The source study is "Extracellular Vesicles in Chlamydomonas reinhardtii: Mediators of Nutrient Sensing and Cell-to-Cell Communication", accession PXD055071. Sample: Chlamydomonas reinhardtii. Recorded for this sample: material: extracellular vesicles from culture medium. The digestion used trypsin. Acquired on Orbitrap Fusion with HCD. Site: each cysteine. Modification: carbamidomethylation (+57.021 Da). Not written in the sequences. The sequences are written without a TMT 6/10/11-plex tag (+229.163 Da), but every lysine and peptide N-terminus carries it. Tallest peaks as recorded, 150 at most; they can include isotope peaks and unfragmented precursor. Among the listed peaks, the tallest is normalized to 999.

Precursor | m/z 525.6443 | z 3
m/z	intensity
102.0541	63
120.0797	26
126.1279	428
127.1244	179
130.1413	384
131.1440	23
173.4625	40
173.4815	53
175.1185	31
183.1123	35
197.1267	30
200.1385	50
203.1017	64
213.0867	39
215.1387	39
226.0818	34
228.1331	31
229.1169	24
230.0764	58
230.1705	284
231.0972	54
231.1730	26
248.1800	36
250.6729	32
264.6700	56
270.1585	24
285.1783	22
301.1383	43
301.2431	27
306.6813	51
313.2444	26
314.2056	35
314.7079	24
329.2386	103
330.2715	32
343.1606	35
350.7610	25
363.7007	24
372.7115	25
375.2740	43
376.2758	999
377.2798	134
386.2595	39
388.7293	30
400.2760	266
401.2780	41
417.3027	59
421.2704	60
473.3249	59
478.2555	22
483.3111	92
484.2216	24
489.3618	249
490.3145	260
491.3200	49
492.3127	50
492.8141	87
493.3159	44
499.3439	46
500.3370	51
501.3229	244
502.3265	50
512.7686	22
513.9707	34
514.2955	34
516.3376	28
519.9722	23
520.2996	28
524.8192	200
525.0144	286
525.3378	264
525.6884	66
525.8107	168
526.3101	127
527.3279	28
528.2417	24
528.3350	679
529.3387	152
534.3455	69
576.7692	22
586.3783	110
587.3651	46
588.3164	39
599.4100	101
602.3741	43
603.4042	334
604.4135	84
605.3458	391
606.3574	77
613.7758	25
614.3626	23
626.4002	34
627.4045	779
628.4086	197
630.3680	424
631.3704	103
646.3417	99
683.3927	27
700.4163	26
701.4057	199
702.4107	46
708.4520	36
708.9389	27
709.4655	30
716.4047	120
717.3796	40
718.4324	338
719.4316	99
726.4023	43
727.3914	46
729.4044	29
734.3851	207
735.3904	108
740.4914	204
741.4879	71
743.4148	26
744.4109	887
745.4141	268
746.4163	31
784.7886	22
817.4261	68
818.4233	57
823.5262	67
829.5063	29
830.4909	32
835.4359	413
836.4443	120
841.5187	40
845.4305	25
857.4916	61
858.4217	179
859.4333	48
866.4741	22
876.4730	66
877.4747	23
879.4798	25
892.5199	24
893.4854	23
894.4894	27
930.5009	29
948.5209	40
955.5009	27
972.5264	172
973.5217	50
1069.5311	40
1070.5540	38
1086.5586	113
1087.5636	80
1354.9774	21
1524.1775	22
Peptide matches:
1) VATENLDNIK (firm)
PTMs: only the fixed ones
Elemental formula: C63[13C]8H121N15[15N]2O22
Precursor error: +1.9 ppm
Matched intensity: 48%
Protein match: T-complex protein 1 subunit epsilon (CHLRE_03g156750v5, A8J7J2)
Protein positions: 139-148
Organism: Chlamydomonas reinhardtii
Residues whose order the peaks leave open: none
Fragment assignments:
102.0541 immonium E
126.1279 reporter
127.1244 reporter
130.1413 reporter
131.1440 reporter
200.1385 int(NL-CO)
203.1017 int(TE-CO)
213.0867 int(TE-H2O)
228.1331 int(NL)
229.1169 int(LD)
230.0764 int(DN)
230.1705 whole tag
231.0972 int(TE)
231.1730 whole tag iso1
301.2431 a1
329.2386 b1
343.1606 int(NLD)
376.2758 y1
377.2798 y1 iso1
400.2760 b2
401.2780 b2 iso1
473.3249 a3
483.3111 b3-H2O
489.3618 y2
501.3229 b3
502.3265 b3 iso1
519.9722 precursor-NH3^3
586.3783 y3-NH3
602.3741 a4
603.4042 y3
630.3680 b4
631.3704 b4 iso1
700.4163 y4-H2O
701.4057 y4-NH3
702.4107 y4-NH3 iso1
718.4324 y4
719.4316 y4 iso1
726.4023 b5-H2O
727.3914 b5-NH3
744.4109 b5
745.4141 b5 iso1
746.4163 b5 iso2
857.4916 b6
955.5009 b7-NH3
972.5264 b7
973.5217 b7 iso1
1069.5311 b8-NH3
1086.5586 b8
1087.5636 b8 iso1